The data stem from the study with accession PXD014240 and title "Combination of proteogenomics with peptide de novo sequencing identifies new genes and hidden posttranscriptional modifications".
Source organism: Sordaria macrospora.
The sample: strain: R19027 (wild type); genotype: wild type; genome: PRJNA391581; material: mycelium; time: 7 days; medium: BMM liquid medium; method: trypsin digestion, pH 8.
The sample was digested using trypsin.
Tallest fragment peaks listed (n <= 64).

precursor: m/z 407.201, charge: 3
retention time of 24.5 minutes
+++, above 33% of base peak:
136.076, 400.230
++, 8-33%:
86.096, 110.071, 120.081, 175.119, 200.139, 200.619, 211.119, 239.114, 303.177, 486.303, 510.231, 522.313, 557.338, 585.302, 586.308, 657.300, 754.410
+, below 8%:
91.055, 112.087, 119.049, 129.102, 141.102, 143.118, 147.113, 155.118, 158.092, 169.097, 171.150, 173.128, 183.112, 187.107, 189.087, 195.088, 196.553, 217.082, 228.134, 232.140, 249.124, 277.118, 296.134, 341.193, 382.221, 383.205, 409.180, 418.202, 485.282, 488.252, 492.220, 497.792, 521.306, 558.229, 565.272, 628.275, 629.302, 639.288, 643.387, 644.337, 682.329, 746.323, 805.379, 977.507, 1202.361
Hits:
1. THGVDFYPAGR [99%]
Modified residues: none | Chemical formula: C55H78N16O16 | Explained intensity: 61% | Bonds covered: 8 of 10 | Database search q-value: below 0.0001 | Taxon: Sordaria macrospora | Observed mass: 1218.581 Da | Order not fixed by the main ion series: T1-H2, V4-D5
Marked peaks: 110.07 [Imm-H] | 112.09 [Imm-R-NH3] | 120.08 [Imm-F] | 136.08 [Imm-Y] | 141.10 [internal PA-CO] | 158.09 [y1-NH3] | 169.10 [internal PA] | 175.12 [y1] | 195.09 [internal HG] | 200.62 [y4 2+] | 211.12 [a2] | 232.14 [y2] | 239.11 [b2] | 296.13 [b3] | 303.18 [y3] | 382.22 [y4-H2O] | 383.21 [y4-NH3] | 400.23 [y4] | 409.18 [internal HGVD] | 492.22 [b5-H2O] | 510.23 [b5] | 629.30 [a6] | 639.29 [b6-H2O] | 657.30 [b6]